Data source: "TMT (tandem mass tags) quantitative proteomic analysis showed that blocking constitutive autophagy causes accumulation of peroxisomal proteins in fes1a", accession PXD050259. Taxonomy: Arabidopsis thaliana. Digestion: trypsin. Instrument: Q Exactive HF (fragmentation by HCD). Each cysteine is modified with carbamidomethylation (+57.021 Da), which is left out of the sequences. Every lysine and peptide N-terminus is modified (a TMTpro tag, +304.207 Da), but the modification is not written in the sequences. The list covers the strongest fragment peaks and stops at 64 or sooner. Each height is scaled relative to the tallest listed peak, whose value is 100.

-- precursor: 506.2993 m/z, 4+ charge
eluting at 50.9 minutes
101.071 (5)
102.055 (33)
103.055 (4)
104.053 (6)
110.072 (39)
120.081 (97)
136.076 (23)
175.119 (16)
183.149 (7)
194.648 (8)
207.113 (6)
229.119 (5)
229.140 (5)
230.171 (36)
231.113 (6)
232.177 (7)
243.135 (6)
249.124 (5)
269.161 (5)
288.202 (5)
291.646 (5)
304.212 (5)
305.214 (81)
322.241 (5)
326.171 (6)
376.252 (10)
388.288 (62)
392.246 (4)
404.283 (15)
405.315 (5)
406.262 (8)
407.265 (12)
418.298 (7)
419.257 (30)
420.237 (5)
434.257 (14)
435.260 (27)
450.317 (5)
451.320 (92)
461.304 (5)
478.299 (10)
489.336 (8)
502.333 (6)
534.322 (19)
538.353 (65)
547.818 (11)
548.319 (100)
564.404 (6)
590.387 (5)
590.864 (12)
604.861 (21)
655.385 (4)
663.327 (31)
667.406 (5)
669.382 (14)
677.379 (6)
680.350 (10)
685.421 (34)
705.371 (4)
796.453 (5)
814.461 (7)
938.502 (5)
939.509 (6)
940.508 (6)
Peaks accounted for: 548.319 is b4 2+; 120.081 is imm. F; 451.320 is y1; 305.214 is intact tag; 538.353 is y2; 685.421 is y3; 102.055 is imm. E; 663.327 is b3; 419.257 is b1; 604.861 is b5 2+; 669.382 is b6 2+; 814.461 is y4; 677.379 is EDK internal; 243.135 is LE internal; 796.453 is y4-H2O; 667.406 is y3-H2O
First choice: NEDKLEFSK [99%]
Molecular formula: C72[13C]21H151N15[15N]6O27
Theoretical neutral mass: 2021.1615 Da
Precursor error: +3.3 ppm
Intensity explained: 56%
Backbone bonds with an ion: 7 of 8